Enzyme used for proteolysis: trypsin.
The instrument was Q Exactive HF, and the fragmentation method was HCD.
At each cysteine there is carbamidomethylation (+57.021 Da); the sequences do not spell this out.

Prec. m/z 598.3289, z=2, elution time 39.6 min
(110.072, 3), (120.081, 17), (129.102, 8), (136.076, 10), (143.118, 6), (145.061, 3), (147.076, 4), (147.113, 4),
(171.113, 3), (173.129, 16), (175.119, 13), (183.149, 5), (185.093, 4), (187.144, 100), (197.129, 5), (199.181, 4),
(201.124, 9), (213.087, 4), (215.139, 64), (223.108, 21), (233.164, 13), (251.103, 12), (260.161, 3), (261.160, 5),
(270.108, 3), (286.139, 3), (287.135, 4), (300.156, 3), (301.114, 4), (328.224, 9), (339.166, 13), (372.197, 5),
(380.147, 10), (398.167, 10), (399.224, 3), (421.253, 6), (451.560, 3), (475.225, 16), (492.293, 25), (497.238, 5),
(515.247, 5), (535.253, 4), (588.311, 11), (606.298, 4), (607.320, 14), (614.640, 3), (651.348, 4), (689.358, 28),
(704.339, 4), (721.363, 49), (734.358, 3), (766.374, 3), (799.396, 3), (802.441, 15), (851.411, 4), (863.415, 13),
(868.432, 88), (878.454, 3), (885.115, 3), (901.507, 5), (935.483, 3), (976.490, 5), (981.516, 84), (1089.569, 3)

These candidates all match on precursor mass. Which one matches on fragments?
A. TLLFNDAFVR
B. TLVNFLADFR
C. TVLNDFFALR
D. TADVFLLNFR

A. The counts of b and y ions that match are 9 for A, 3 for B, 2 for C and 1 for D.

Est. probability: 0.99
Annotated peaks: 120.081 [imm(F)] | 175.119 [y1] | 187.144 [a2] | 197.129 [b2-H2O] | 215.139 [b2] | 233.164 [internal LF-CO] | 261.160 [internal LF] | 301.114 [internal NDA] | 328.224 [b3] | 421.253 [y3] | 492.293 [y4] | 607.320 [y5] | 704.339 [y6-NH3] | 721.363 [y6] | 851.411 [y7-NH3] | 868.432 [y7] | 981.516 [y8]